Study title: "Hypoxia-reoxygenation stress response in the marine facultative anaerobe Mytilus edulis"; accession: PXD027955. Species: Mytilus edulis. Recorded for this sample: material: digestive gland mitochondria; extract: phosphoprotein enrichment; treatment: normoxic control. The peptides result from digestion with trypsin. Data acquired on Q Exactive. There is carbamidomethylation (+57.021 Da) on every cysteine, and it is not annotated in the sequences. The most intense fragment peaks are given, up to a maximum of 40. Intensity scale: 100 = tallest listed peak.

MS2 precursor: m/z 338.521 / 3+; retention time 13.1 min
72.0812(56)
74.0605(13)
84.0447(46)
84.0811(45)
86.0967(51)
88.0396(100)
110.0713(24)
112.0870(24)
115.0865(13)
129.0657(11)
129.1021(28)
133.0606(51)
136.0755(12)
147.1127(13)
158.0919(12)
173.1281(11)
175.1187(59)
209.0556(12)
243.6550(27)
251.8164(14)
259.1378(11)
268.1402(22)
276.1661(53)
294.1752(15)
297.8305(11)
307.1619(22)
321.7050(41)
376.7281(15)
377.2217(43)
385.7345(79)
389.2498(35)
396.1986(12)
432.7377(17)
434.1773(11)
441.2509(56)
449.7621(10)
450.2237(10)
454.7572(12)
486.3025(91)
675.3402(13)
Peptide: DQQRPLTR
Certainty: 0.99
Elemental formula: C41H72N16O14
Intensity explained: 64%
Cleavages seen: 7 of 7
From protein: ARRB (MEDL_37092, A0A8S3SZS6)
Position in protein: 104-111
Taxon: Mytilus edulis
Observed mass: 1012.541 Da
Stretches of unproven order: none
Labelled peaks:
88.0396  a1
486.3025  y4
385.7345  y6++
175.1187  y1
441.2509  y7-NH3++
276.1661  y2
86.0967  imm(L/I)
84.0447  imm(Q-NH3)
377.2217  y6-NH3++
321.7050  y5++
389.2498  y3
243.6550  y4++
112.0870  imm(R-NH3)
376.7281  y6-H2O++
74.0605  imm(T)
158.0919  y1-NH3
259.1378  y2-NH3
449.7621  y7++